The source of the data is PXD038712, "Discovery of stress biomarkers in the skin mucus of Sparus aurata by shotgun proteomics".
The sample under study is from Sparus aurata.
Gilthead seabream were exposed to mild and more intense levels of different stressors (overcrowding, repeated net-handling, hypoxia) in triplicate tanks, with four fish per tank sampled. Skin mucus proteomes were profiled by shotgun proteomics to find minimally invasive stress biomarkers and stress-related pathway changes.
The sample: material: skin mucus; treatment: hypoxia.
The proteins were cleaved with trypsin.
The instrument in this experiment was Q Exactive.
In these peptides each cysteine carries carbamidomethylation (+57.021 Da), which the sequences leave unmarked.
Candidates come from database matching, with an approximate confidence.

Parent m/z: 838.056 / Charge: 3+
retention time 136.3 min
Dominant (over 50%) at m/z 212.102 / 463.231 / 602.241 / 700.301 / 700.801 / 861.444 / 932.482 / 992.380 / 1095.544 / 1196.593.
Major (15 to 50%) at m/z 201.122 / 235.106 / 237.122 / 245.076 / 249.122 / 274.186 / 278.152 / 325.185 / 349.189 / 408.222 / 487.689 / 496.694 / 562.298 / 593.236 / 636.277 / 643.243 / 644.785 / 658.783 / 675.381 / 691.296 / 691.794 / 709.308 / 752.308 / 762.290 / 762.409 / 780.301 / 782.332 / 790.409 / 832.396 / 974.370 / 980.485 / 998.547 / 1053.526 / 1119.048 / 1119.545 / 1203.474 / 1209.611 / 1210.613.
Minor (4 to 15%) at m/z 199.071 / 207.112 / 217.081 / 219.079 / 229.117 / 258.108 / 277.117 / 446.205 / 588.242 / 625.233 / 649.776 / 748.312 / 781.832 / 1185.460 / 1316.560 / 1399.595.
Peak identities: y2 +MK 278.152; y3 +A 349.189; y4 +N 463.231; y5 +V 562.298; y6 +L 675.381; y7 +D 790.409; y8 +A 861.444; y9 +A 932.482; y10 +Y 1095.544; y11 +T 1196.593; b2 +ED 245.076; b6 643.243; b7 +H 780.301; b9 +PD 992.380; b9++ 496.694; b11 +PN 1203.474; b11++ 602.241; b12 +L 1316.560; b12++ 658.783; b13++ +T 709.308; y4-NH3 446.205; b6-H2O 625.233; b7-H2O 762.290; b9-H2O 974.370; b9-H2O++ 487.689; b11-H2O 1185.460; b11-H2O++ 593.236; b12-H2O++ 649.776; b13-H2O 1399.595; b13-H2O++ 700.301; b14-H2O++ 781.832; b14-NH3++ 782.332; a2 217.081; a7 752.308; internal DL-CO 201.122; internal YA-CO 207.112; internal PN 212.102; internal DL 229.117; internal YA 235.106; internal AAD 258.108; internal PNL 325.185; b13-H2O++ isotope 700.801
Leading candidate: EDFGGHHPDPNLTYAADLVNAMK (confidence 0.99)
PTMs: none; Calculated mass: 2511.1489 Da; Matched intensity: 77%; Bonds covered: 15 of 22; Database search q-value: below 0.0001